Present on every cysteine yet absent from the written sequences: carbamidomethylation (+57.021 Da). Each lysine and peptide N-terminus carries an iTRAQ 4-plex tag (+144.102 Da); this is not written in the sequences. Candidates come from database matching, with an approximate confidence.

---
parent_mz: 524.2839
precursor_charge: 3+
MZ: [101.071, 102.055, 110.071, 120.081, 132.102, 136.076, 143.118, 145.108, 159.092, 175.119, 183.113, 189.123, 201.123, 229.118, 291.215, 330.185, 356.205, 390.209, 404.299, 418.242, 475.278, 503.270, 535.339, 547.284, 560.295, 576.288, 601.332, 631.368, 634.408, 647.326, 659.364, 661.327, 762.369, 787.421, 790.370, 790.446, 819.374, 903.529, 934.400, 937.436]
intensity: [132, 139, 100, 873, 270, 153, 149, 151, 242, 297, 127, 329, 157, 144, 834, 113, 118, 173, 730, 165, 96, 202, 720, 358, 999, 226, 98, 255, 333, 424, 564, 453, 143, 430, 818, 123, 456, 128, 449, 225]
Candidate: TTAENEFVMLK
ID confidence: 0.99
Error: -1.1 ppm | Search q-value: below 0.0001 | Neutral mass: 1569.830 Da | Order not fixed by the main ion series: T1-A3
Fragment assignments: 102.055 [E immonium]; 120.081 [F immonium]; 145.108 [tag ion]; 291.215 [y1]; 404.299 [y2]; 418.242 [b3]; 535.339 [y3]; 547.284 [b4]; 634.408 [y4]; 661.327 [b5]; 790.370 [b6]; 937.436 [b7]

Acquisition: The biological material was derived from Mus musculus. Experimental condition: material: sperm; itraq mix: Cmtm4 knockout and wild type. The protein sample was treated with trypsin for digestion. These spectra were measured on Q Exactive.